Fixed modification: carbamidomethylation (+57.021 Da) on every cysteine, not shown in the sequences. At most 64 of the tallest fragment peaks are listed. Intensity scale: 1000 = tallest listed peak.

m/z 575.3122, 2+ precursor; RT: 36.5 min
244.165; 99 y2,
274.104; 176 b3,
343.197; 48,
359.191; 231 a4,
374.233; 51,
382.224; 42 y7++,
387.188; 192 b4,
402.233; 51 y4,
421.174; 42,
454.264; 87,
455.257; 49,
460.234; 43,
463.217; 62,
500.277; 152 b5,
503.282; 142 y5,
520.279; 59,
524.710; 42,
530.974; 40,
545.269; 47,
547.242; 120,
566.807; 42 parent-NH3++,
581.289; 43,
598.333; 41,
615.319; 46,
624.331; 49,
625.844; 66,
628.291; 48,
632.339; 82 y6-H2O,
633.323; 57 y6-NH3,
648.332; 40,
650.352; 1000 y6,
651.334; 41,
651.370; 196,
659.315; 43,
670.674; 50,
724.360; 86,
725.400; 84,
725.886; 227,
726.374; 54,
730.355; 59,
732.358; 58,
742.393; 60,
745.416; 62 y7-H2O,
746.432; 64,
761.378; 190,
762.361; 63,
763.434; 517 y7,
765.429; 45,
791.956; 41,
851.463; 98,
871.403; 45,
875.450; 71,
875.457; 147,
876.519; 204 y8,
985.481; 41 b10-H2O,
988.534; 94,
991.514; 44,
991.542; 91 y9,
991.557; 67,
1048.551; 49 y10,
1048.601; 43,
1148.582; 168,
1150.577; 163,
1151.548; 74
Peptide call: TGDLIFTGTPK (0.99)
Chemical formula: C52H84N12O17 | Calculated monoisotopic mass: 1148.6077 Da | Precursor mass error: +1.8 ppm | Bonds covered: 8 of 10 | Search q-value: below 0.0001 | Observed mass: 1148.610 Da | Residues whose order the peaks leave open: G8-T9, P10-K11

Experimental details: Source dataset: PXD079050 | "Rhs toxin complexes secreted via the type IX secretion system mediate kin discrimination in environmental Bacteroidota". The sample was taken from Chryseobacterium nematophagum. Sample conditions: material: culture supernatant (secreted proteins); time: overnight culture; extract: TCA precipitation. Digest: trypsin. MS used: timsTOF HT.